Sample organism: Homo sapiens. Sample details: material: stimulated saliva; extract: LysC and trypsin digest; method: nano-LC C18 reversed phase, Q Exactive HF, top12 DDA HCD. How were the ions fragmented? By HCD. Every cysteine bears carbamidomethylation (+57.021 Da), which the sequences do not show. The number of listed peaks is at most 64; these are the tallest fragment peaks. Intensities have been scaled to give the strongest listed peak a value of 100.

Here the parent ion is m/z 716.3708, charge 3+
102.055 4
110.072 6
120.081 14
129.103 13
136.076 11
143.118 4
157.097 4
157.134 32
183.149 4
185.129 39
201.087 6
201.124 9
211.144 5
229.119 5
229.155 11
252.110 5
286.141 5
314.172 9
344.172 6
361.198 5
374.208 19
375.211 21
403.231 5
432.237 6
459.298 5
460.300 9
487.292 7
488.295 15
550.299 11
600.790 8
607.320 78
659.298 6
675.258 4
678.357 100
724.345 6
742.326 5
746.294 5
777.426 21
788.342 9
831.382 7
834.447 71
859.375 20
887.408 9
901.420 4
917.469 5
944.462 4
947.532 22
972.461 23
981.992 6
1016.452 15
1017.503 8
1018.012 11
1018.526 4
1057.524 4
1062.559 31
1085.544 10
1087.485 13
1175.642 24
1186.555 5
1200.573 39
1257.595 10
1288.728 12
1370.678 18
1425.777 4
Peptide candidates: {"IAEYMNHLIDIGVAGFRID": "50%", "IAEYMNHLIDIGVAGFRLD": "50%"}
Fragment assignments, assuming the first: 102.06: imm(E); 110.07: imm(H); 120.08: imm(F); 129.10: GV-CO internal; 136.08: imm(Y); 157.10: GV internal; 157.13: a2; 185.13: b2; 201.09: AE internal; 229.12: y2-H2O; 252.11: NH internal; 286.14: DIG internal; 314.17: b3; 361.20: GFR internal; 403.23: y3; 432.24: AGFR internal; 550.30: y4; 600.79: b10^2; 607.32: y5; 678.36: y6; 777.43: y7; 831.38: a7; 834.45: y8; 859.38: b7; 917.47: y16^2; 944.46: a8; 947.53: y9; 972.46: b8; 981.99: y17^2; 1017.50: y18^2; 1018.01: y18^2 isotope; 1062.56: y10; 1085.54: b9; 1175.64: y11; 1200.57: b10; 1288.73: y12; 1370.68: b12; 1425.78: y13